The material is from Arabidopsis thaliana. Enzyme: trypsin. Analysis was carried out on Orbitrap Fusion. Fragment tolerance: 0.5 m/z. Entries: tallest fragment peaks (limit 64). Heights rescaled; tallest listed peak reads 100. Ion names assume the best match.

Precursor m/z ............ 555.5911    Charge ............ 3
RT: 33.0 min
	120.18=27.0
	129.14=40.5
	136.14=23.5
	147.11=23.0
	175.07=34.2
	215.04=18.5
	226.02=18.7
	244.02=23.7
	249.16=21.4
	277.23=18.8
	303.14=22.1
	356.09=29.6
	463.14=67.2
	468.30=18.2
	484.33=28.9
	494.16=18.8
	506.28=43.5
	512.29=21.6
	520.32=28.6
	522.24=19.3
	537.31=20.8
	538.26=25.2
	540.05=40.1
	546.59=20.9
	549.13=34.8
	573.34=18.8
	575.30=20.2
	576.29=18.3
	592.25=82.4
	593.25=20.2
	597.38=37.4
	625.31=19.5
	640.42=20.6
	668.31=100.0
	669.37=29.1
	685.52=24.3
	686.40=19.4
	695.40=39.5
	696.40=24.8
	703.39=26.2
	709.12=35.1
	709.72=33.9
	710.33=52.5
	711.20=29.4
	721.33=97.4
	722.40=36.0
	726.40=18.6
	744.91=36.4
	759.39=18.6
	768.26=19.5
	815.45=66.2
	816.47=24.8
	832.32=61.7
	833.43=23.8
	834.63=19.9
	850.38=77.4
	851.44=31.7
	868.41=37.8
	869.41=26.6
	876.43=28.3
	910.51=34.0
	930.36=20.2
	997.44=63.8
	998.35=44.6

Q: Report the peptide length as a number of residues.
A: Its length is 13 residues.

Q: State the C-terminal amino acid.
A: R, that is, arginine.

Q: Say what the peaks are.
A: y1 175.07 | y2 303.14 | y3 463.14 | y4 592.25 | y5 721.33 | y6 850.38 | y7 997.44 | b4 484.33 | b5 597.38 | b6 668.31 | b7 815.45 | b9++ 537.31 | immonium F 120.18 | y4 M+1 593.25 | b6 M+1 669.37 | y5 M+1 722.40 | b7 M+1 816.47 | y6 M+1 851.44 | y7 M+1 998.35

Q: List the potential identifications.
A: KPEEIAFEEEC(cam)QR
Confidence: almost certain

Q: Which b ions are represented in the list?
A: b4, b5, b6, b7 and b9.

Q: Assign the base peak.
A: m/z 668.31 corresponds to b6, i.e. the first 6 residues (KPEEIA), charge 1+.

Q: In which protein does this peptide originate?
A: Signal recognition particle subunit SRP68 (At5g61970, A0A654GEA1), residues 415 to 427; it is shared, with other genes numbering 1.

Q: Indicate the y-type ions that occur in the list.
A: y1, y2, y3, y4, y5, y6 and y7.